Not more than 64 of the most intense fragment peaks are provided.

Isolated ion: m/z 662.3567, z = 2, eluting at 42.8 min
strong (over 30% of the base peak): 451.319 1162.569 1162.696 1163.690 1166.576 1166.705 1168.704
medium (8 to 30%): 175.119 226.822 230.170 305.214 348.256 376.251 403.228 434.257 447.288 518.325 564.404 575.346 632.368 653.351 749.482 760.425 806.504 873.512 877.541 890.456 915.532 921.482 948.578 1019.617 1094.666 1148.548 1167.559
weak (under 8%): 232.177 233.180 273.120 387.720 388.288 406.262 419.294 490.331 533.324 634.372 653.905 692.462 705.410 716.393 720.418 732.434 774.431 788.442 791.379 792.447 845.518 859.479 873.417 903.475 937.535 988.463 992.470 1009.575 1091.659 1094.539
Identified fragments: {"175.119": "y(1)", "403.228": "y(3)", "890.456": "y(8)", "434.257": "b(1)", "533.324": "b(2)", "634.372": "b(3)", "705.410": "b(4)", "792.447": "b(5)", "921.482": "b(6)", "273.120": "y(2)-NH3", "774.431": "b(5)-H2O", "903.475": "b(6)-H2O", "406.262": "a(1)", "653.351": "parent-H2O^2+", "305.214": "intact tag"}
Candidate sequences:
1) [TMTpro]-EVTASEIDR [good]
Chemical formula: C49[13C]7H95N13[15N]2O21
Calculated monoisotopic mass: 1322.7002 Da
Cleavages seen: 7 of 8
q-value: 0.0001
Source protein: Cell division protein FtsA (ftsA, Q6MIG8)
Location: 104-112
Species: Bdellovibrio bacteriovorus
Precursor neutral mass: 1322.699 Da
Another precursor seems to contribute: [TMTpro]-AAAGGQLK[TMTpro] (2+), giving b(2) 447.288, y(1) 451.319, b(3) 518.325, y(2) 564.404, b(4) 575.346, b(5) 632.368, y(3) 692.462, y(4) 749.482, b(6) 760.425, y(5) 806.504, b(7) 873.512, y(6) 877.541, y(7) 948.578

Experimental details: Source species: Bdellovibrio bacteriovorus HD100. Recorded for this sample: strain: HD100 and K-12 MG1655; material: cell pellet; genotype: wild type; medium: Ca/HEPES buffer. For digestion, trypsin was used. The instrument in this experiment was Orbitrap Fusion Lumos.